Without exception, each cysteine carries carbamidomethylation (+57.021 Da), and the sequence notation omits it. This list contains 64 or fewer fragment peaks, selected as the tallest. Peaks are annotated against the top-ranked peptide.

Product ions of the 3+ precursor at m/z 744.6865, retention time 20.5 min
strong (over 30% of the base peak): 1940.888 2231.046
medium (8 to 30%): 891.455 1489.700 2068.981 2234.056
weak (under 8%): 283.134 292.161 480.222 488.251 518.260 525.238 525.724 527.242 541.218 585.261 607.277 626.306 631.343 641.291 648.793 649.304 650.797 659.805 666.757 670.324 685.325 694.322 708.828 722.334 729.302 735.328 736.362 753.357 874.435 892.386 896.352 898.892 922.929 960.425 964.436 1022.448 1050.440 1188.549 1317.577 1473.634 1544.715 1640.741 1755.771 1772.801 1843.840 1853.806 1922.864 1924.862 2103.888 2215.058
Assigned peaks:
518.260 y4
631.343 y5
891.455 y7
1188.549 y9
1317.577 y10
708.828 y11(2+)
1544.715 y12
1772.801 y14
1843.840 y15
1940.888 y16
2068.981 y17
292.161 b2
874.435 y7-NH3
1640.741 y13-H2O
1755.771 y14-NH3
1922.864 y16-H2O
670.324 b6-H2O
488.251 internal PYLN
525.238 internal PANNQ
Candidate peptides:
#1 YKPANNQVECHPYLNQEK (confident)
Matched intensity: 58% | Bonds covered: 11 of 17 | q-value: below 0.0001 | Residues whose order the peaks leave open: C10-H11, P12-Y13, N15-K18

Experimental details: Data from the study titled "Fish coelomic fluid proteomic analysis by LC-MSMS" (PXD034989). Protein cleavage by trypsin. Spectra from timsTOF Pro.